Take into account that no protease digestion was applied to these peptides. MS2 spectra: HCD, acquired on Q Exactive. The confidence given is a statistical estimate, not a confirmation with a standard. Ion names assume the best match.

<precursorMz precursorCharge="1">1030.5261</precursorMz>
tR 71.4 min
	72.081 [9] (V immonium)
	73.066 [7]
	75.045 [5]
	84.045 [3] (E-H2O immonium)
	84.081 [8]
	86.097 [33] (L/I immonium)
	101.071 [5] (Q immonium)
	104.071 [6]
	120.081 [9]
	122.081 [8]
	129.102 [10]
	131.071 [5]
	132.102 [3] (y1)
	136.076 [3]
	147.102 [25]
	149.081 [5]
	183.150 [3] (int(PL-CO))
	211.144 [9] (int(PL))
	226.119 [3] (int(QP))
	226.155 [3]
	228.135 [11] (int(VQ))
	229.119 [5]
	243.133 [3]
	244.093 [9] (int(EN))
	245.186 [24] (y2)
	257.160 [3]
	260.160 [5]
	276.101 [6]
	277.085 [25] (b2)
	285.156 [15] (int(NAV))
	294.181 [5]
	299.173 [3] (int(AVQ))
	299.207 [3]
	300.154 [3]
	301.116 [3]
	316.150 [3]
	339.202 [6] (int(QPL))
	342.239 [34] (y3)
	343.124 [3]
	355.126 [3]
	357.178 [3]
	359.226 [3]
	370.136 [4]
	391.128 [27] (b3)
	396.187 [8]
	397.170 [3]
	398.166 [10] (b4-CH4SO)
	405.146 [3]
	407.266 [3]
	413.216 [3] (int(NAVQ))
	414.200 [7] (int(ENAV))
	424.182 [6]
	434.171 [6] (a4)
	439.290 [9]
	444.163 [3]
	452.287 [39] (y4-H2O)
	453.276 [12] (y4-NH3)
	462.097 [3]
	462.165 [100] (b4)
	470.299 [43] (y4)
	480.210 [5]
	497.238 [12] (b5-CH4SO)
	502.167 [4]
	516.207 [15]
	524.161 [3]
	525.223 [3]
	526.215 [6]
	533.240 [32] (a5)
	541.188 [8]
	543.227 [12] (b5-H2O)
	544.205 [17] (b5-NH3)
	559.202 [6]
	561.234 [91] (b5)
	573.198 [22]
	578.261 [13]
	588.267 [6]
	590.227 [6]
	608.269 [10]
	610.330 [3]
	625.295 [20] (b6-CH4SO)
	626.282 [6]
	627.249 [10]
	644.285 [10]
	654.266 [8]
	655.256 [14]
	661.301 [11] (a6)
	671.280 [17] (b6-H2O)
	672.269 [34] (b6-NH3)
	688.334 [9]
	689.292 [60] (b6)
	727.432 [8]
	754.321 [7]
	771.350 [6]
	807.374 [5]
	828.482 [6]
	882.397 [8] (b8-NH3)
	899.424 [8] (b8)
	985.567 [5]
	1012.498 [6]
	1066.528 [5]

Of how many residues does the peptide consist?
9 residues.

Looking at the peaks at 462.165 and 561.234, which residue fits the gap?
The two peaks differ by 99.069; this matches valine (V), residue mass 99.068.

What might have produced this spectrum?
M[Oxidation]ENAVQPLL
Probability correct: 0.99

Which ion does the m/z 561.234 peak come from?
m/z 561.234 = b5; the first 5 residues (MENAV), charge 1+.